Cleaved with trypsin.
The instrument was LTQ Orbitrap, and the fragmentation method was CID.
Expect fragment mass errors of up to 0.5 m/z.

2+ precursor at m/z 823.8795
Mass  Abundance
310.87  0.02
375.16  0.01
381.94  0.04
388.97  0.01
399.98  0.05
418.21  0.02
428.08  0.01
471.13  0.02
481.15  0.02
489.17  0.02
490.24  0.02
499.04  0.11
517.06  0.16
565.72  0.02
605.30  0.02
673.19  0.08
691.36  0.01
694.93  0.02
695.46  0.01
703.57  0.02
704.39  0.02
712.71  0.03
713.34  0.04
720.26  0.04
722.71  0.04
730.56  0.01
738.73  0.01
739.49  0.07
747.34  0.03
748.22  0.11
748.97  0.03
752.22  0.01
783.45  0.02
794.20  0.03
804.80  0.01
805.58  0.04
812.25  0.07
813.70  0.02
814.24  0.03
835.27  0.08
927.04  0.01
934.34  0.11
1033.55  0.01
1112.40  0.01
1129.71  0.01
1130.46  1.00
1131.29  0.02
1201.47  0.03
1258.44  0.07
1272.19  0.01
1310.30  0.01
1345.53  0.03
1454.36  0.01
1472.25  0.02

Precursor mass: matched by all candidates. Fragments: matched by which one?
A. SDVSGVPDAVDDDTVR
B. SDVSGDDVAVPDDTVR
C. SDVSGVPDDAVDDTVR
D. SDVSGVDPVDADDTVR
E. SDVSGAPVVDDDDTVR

Chosen: E (SDVSGAPVVDDDDTVR). b and y ions that find a matching peak: 13 for A, 11 for B, 12 for C, 11 for D and 21 for E.

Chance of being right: 99%
Peak annotations: 375.16 is y3; 489.17 is a6; 499.04 is b6-H2O; 517.06 is b6; 565.72 is y10^2; 673.19 is y13^2; 713.34 is b8; 720.26 is y6; 722.71 is y14^2; 794.20 is b9-H2O; 812.25 is b9; 835.27 is y7; 934.34 is y8; 1130.46 is y10; 1131.29 is y10 isotope; 1201.47 is y11; 1258.44 is y12